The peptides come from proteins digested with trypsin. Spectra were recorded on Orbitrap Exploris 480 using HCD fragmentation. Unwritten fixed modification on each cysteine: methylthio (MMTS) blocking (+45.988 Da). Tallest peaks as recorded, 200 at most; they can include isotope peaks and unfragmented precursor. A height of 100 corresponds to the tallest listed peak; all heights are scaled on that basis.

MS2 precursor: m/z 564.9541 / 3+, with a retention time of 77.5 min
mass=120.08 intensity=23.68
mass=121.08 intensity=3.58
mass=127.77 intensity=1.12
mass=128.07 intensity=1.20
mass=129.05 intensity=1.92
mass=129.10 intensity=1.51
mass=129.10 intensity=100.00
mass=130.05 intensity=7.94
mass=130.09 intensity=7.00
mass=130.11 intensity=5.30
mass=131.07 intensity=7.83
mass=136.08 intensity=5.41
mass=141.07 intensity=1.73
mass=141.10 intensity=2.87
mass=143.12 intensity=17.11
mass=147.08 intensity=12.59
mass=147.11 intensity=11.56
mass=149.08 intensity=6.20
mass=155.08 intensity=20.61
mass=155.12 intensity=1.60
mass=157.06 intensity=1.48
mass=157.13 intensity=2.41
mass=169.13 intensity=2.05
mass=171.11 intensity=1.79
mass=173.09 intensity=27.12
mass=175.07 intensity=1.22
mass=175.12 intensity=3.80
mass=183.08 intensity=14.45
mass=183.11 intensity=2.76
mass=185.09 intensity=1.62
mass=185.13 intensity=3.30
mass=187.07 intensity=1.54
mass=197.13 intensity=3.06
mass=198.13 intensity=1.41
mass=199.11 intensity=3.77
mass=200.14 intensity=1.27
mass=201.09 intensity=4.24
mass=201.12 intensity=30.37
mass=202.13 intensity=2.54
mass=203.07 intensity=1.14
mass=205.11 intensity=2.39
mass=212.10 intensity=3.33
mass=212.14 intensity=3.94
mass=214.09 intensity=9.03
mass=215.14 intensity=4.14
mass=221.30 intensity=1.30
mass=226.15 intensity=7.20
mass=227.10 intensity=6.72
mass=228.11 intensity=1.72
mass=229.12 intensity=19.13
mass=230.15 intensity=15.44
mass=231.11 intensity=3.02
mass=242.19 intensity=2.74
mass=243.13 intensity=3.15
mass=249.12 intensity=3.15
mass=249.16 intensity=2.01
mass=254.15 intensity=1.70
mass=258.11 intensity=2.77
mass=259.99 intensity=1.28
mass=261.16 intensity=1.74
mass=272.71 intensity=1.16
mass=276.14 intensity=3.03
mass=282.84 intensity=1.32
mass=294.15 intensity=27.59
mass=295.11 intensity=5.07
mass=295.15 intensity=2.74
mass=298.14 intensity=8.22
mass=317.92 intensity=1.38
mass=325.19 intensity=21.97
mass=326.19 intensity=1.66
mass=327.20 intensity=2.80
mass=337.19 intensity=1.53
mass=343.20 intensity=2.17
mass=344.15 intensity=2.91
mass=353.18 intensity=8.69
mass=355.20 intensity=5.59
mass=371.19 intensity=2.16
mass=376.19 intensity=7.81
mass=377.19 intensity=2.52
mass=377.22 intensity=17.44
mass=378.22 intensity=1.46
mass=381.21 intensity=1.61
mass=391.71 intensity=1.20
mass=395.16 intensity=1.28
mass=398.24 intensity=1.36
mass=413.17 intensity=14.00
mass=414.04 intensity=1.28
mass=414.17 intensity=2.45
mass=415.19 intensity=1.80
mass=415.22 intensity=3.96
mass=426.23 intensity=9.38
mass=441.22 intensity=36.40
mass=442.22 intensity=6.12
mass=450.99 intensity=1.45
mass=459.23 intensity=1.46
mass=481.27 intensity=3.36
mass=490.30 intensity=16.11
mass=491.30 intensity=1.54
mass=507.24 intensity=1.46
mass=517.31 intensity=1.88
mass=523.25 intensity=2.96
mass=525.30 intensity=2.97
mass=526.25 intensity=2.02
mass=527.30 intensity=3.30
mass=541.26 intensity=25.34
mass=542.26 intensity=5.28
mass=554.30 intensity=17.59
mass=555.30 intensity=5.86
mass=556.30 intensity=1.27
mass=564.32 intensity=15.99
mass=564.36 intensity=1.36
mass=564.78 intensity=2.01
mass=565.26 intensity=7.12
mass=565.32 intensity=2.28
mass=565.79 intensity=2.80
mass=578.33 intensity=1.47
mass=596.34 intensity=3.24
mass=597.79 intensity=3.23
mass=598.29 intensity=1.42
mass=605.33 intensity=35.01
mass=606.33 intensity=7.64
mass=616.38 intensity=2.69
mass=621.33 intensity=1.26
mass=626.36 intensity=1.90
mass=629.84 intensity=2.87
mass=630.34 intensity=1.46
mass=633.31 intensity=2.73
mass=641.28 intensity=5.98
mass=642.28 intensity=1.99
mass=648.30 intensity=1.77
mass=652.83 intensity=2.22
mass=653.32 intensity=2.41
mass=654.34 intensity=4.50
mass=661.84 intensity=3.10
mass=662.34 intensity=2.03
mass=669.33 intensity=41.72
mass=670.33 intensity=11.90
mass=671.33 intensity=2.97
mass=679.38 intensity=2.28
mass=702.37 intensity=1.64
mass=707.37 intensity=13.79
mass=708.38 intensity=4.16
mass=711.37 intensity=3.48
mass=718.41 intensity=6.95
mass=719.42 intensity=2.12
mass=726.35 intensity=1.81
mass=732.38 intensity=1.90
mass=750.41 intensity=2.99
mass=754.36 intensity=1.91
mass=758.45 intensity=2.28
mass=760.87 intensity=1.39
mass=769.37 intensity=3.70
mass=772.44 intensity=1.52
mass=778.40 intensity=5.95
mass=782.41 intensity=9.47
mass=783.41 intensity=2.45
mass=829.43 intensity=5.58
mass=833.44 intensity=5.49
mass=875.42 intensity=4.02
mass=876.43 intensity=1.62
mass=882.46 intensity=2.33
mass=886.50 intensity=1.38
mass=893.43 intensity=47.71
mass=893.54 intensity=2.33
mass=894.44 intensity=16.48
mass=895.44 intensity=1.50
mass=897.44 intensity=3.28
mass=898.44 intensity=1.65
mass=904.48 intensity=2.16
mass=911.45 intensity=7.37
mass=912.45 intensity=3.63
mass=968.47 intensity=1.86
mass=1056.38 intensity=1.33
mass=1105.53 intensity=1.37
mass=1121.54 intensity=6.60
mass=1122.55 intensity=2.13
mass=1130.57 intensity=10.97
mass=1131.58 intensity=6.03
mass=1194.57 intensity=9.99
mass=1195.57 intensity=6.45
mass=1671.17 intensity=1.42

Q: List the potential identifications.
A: EAGIKPEADIDIFM(+15.99)K
Chance of being right: 99%
Close rivals: none close

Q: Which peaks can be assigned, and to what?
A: 120.08 = F immonium, 121.08 = F immonium isotope, 129.10 = y1-H2O, 130.09 = y1-NH3, 130.11 = y1-H2O isotope, 147.11 = y1, 173.09 = a2, 183.08 = b2-H2O, 201.09 = b2, 230.15 = y2-CH4SO, 258.11 = b3, 276.14 = y2-H2O, 294.15 = y2, 295.15 = y2 isotope, 298.14 = int PEA, 337.19 = int KPE-H2O, 343.20 = a4, 344.15 = int DID, 353.18 = b4-H2O, 355.20 = int KPE, 371.19 = b4, 376.19 = int DIF, 377.19 = int DIF isotope, 377.22 = y3-CH4SO, 378.22 = y3-CH4SO isotope, 391.71 = y6(2+), 413.17 = int PEAD, 414.17 = int PEAD isotope, 426.23 = int KPEA, 441.22 = y3, 442.22 = y3 isotope, 481.27 = b5-H2O, 490.30 = y4-CH4SO, 491.30 = y4-CH4SO isotope, 526.25 = int PEADI, 554.30 = y4, 555.30 = y4 isotope, 565.79 = y10-CH4SO(2+), 578.33 = b6-H2O, 596.34 = b6, 597.79 = y10(2+), 598.29 = y10(2+) isotope, 605.33 = y5-CH4SO, 606.33 = y5-CH4SO isotope, 629.84 = y11-CH4SO(2+), 630.34 = y11-CH4SO(2+) isotope, 641.28 = int PEADID, 652.83 = y11-H2O(2+), 653.32 = y11-NH3(2+), 661.84 = y11(2+), 662.34 = y11(2+) isotope, 669.33 = y5, 670.33 = y5 isotope, 671.33 = y5 2nd isotope, 707.37 = b7-H2O, 708.38 = b7-H2O isotope, 718.41 = y6-CH4SO, 719.42 = y6-CH4SO isotope, 778.40 = b8-H2O, 782.41 = y6, 783.41 = y6 isotope, 833.44 = y7-CH4SO, 893.43 = b9-H2O, 894.44 = b9-H2O isotope, 895.44 = b9-H2O 2nd isotope, 897.44 = y7, 898.44 = y7 isotope, 904.48 = y8-CH4SO, 911.45 = b9, 912.45 = b9 isotope, 968.47 = y8, 1121.54 = b11-H2O, 1122.55 = b11-H2O isotope, 1130.57 = y10-CH4SO, 1131.58 = y10-CH4SO isotope, 1194.57 = y10, 1195.57 = y10 isotope

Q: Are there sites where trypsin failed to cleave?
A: The peptide contains none.

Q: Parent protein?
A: ABC transporter domain-containing protein (AXG93_2121s1060, A0A176WCN8), residues 281 to 295.

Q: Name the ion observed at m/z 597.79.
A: Identity of m/z 597.79: y10(2+) - the last 10 residues (PEADIDIFMK), charge 2+.